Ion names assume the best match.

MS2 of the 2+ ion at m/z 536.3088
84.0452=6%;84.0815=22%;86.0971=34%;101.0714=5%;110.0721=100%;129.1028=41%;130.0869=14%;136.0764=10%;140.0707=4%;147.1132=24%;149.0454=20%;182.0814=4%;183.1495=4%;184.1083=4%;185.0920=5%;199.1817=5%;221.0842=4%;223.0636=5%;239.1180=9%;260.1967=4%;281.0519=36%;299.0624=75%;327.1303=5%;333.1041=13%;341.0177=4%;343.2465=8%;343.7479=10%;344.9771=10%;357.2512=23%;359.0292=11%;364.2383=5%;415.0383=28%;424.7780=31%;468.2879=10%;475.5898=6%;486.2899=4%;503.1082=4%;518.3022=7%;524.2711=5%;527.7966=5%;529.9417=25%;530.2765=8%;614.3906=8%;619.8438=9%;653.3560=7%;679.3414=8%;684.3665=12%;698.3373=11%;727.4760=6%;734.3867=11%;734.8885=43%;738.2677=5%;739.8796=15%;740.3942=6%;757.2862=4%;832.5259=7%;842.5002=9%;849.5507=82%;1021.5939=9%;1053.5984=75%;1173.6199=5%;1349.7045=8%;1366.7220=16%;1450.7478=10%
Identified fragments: 84.0452 [imm E-H2O]; 84.0815 [imm K-NH3]; 86.0971 [imm L/I]; 101.0714 [a1]; 129.1028 [y1-H2O]; 130.0869 [y1-NH3]; 147.1132 [y1]; 260.1967 [y2]; 327.1303 [b3-H2O]; 357.2512 [y3]; 364.2383 [y6^2]; 468.2879 [y4-H2O]; 486.2899 [y4]; 527.7966 [precursor-NH3^2]; 614.3906 [y5]; 698.3373 [b6-NH3]; 727.4760 [y6]; 842.5002 [y7]
Best candidate: QTDLKEPLK (very high, 99%)
Calculated mass: 1070.5972 Da | Precursor error: +5.5 ppm | Matched intensity: 23% | Bonds covered: 7 of 8 | Observed mass: 1070.603 Da

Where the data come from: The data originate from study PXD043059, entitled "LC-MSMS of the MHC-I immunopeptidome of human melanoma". The origin of the sample is Homo sapiens. Enzyme: none (no digestion step). MS/MS acquired on orbitrap.